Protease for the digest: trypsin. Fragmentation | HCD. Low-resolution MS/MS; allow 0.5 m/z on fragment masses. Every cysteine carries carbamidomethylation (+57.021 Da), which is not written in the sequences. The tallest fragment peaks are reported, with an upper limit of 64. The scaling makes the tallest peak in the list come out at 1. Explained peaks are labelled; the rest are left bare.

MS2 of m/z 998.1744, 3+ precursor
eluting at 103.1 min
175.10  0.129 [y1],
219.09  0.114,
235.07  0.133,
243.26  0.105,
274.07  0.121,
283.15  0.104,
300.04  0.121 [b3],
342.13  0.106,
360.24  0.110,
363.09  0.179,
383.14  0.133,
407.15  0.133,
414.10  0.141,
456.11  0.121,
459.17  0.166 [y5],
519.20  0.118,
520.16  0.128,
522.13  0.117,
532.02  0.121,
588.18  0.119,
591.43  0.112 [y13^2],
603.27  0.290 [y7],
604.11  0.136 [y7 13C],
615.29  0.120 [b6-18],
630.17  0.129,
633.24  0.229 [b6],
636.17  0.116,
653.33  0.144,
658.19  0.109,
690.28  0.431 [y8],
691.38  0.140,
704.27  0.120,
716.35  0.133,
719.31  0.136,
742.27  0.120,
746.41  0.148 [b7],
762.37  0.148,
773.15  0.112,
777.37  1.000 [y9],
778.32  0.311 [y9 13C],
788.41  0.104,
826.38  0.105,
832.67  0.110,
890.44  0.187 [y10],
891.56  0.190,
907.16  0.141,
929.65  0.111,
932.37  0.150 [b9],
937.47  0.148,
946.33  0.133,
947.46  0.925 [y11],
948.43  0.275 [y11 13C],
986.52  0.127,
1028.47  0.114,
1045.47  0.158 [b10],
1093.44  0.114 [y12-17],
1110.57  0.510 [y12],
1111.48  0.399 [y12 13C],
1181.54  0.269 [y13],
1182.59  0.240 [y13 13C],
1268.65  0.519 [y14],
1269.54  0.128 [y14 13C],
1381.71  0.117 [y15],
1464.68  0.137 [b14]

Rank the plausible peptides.
LDASFVIEGIGQYAFLSAYGISSGSGAVGR (0.99)

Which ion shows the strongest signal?
The m/z 777.37 peak is y9, meaning the last 9 residues (SSGSGAVGR), charge 1+.

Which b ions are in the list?
b3, b6, b7, b9, b10 and b14.